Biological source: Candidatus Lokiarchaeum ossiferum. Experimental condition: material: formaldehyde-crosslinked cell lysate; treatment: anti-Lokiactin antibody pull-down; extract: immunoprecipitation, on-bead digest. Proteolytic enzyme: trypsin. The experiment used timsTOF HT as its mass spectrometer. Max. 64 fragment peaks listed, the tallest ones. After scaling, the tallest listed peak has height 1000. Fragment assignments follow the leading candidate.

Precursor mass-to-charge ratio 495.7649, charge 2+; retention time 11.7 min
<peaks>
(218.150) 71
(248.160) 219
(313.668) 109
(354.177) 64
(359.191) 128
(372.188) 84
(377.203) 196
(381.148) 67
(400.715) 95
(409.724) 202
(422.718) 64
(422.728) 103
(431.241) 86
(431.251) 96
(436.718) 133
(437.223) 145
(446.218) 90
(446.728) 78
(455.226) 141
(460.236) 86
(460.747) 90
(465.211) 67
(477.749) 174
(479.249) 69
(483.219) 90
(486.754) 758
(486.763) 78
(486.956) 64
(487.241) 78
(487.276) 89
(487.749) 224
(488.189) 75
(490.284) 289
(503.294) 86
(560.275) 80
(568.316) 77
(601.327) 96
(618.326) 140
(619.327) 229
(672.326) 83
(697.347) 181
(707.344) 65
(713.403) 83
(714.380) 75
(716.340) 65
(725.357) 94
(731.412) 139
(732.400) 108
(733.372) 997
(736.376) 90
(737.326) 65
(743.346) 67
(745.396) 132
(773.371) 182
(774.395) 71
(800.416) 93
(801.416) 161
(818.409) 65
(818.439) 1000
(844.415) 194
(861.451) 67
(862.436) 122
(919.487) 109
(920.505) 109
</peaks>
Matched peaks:
248.160  y2+ +TK
377.203  y3+ +E
490.284  y4+ +L
619.327  y5+ +E
733.372  y6+ +N
861.451  y7+ +K
431.241  y7++
372.188  b3+ +EKN
743.346  b6+ +ELE
844.415  b7+ +T
359.191  y3-H2O+
601.327  y5-H2O+
716.340  y6-NH3+
422.728  y7-NH3++
354.177  b3-H2O+
483.219  b4-H2O+
725.357  b6-H2O+
486.754  p-H2O++
487.241  p-NH3++
Candidate: EKNELETK (0.90)
Chemical formula: C41H71N11O17
Monoisotopic mass: 989.5029 Da
Error: +12.4 ppm
From protein: Chromosome partition protein Smc (NEF87_002810, A0ABY6HSP0)
Observed mass: 989.515 Da
Residues whose order the peaks leave open: none